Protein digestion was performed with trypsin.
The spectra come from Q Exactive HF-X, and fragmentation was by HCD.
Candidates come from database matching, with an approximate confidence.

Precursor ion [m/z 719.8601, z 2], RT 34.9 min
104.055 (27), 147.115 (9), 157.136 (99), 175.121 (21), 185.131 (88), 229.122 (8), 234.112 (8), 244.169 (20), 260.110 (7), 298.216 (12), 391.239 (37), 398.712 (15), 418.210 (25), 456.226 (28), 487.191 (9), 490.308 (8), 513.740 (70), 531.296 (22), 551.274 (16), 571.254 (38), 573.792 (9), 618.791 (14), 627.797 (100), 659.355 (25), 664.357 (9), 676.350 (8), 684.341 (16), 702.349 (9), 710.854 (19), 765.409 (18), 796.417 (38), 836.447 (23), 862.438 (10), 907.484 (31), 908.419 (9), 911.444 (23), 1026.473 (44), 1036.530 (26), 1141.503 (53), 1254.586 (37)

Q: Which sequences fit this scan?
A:
1. AILDN[+0.9840]DHQINER (confidence 99%)

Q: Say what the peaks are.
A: 175.121 = y1; 418.210 = y3; 531.296 = y4; 659.355 = y5; 796.417 = y6; 398.712 = y6++; 911.444 = y7; 456.226 = y7++; 1026.473 = y8; 513.740 = y8++; 1141.503 = y9; 571.254 = y9++; 1254.586 = y10; 627.797 = y10++; 684.341 = y11++; 185.131 = b2; 298.216 = b3; 908.419 = b8; 618.791 = y10-H2O++; 157.136 = a2; 710.854 = parent-H2O++; 229.122 = int(LD)